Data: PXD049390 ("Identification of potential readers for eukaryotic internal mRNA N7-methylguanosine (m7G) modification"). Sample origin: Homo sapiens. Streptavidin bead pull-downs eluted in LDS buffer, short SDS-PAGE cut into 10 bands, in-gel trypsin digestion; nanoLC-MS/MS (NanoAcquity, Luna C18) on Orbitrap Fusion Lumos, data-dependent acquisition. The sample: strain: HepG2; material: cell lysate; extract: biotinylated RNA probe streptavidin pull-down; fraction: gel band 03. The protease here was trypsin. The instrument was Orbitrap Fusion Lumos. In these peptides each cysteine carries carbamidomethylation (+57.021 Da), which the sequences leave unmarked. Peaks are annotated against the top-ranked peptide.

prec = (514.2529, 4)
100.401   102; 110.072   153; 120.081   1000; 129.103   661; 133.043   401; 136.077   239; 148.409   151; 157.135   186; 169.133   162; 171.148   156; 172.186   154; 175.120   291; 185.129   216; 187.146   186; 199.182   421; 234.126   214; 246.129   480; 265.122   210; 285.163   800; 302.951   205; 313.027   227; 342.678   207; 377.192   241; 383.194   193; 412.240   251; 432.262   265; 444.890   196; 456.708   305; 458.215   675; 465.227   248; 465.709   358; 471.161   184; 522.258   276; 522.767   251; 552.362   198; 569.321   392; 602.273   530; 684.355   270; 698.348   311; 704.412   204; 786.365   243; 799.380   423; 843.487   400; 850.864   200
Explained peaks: 175.120 [y1 +R] | 432.262 [y3 +KE] | 569.321 [y4 +H] | 285.163 [y4²⁺] | 684.355 [y5 +N(deam)] | 342.678 [y5²⁺] | 799.380 [y6 +D] | 465.709 [y7²⁺ +M] | 522.258 [y8²⁺ +I] | 602.273 [y9²⁺ +C] | 704.412 [b6] | 456.708 [y7-H2O²⁺] | 169.133 [b3-H2O²⁺] | 199.182 [a2] | 110.072 [immonium H] | 120.081 [immonium F] | 133.043 [immonium C(cam)] | 136.077 [immonium Y]
Candidate: LLKEYGFCIMDN(deam)HKER
Match probability: 0.99
Modified residues: deamidation on N12
Molecular formula: C90H140N24O27S2
Monoisotopic mass: 2052.9761 Da
Backbone bonds with an ion: 9 of 15
Precursor neutral mass: 2052.982 Da